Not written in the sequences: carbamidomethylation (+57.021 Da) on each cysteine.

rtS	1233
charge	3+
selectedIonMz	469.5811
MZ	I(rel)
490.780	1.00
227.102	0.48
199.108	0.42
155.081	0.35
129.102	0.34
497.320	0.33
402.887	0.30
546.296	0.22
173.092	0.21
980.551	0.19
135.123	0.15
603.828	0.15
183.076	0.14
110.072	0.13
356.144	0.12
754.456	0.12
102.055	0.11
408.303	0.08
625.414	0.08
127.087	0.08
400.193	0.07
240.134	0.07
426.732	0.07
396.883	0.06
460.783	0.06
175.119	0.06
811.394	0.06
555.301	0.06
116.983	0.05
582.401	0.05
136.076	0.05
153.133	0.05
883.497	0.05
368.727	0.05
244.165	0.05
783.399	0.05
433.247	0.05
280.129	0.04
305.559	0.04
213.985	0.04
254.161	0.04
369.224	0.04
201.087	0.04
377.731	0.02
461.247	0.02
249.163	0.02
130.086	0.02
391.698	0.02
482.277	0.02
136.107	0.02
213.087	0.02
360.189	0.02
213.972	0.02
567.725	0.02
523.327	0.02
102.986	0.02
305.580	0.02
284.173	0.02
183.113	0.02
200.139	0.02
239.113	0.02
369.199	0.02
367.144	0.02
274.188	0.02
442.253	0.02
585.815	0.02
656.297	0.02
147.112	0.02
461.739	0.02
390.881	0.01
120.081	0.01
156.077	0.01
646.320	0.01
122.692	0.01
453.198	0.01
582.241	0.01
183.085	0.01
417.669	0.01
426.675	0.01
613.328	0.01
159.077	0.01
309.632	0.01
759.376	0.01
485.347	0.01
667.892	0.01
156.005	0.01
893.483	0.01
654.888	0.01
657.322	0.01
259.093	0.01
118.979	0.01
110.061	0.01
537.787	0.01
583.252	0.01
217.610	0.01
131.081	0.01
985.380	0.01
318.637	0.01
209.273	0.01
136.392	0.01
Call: EAPEPEEKPRPK
Confidence: 99%
Alternative assignments: none close
Modified residues: none
Molecular formula: C61H99N17O21
Precursor mass error: +0.9 ppm
Share of listed intensity explained: 67%
Precursor neutral mass: 1405.721 Da
Identified fragments: 147.112 [y1+]; 244.165 [y2+]; 497.320 [y4+]; 249.163 [y4++]; 625.414 [y5+]; 754.456 [y6+]; 377.731 [y6++]; 883.497 [y7+]; 442.253 [y7++]; 980.551 [y8+]; 490.780 [y8++]; 555.301 [y9++]; 603.828 [y10++]; 402.887 [y10+++]; 201.087 [b2+]; 129.102 [y1-H2O+]; 130.086 [y1-NH3+]; 368.727 [y6-H2O++]; 433.247 [y7-H2O++]; 546.296 [y9-H2O++]; 183.076 [b2-H2O+]; 280.129 [b3-H2O+]; 102.055 [a1+]; 173.092 [a2+]; 199.108 [int. PE-CO]; 227.102 [int. PE]; 254.161 [int. PR]; 259.093 [int. EE]; 356.144 [int. EPE]; 453.198 [int. PEPE]; 582.241 [int. PEPEE]

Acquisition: Source species: Mus musculus. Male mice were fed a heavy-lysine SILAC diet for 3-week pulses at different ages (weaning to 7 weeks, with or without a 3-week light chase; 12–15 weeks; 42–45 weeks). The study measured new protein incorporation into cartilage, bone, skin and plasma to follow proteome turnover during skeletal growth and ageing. Conditions of this sample: treatment: pulsed SILAC heavy lysine diet. Digested with trypsin. Peptide fragmentation: HCD.